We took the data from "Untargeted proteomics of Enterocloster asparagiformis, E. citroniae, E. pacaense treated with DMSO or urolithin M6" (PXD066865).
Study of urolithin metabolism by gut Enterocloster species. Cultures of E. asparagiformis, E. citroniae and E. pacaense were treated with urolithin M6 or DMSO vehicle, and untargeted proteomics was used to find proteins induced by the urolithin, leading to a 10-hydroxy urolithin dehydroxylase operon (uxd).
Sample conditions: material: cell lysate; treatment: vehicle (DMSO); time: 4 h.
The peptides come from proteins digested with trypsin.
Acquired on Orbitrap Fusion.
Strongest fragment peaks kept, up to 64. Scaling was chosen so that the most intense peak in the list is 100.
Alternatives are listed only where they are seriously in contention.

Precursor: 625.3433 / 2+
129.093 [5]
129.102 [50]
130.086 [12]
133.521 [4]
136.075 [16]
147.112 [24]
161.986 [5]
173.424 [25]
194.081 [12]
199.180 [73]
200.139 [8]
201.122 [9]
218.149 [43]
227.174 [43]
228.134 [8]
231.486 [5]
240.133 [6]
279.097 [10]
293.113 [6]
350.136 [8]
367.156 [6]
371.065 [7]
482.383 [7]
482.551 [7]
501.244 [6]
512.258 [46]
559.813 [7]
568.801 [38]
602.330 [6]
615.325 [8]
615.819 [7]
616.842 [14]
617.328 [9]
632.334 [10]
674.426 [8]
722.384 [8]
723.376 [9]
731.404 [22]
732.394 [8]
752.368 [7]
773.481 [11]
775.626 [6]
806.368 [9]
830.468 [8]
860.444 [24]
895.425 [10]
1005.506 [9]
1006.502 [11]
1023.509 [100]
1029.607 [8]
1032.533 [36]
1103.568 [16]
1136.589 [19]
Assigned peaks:
mz,ion
147.112,y1
218.149,y2
632.334,y5
731.404,y6
860.444,y7
1023.509,y8
512.258,y8++
1136.589,y9
568.801,y9++
227.174,b2
1032.533,b8
1103.568,b9
129.102,y1-H2O
130.086,y1-NH3
200.139,y2-H2O
201.122,y2-NH3
1005.506,y8-H2O
199.180,a2
293.113,int YE
136.075,Imm-Y
1006.502,y8-H2O 13C
Match: ILYEVREEAK
Confidence: very strong, 99%
Calculated monoisotopic mass: 1248.6714 Da; Mass error: +0.5 ppm; Matched intensity: 70%; Cleavages seen: 7 of 9; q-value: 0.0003; Residues whose order the peaks leave open: R6-E8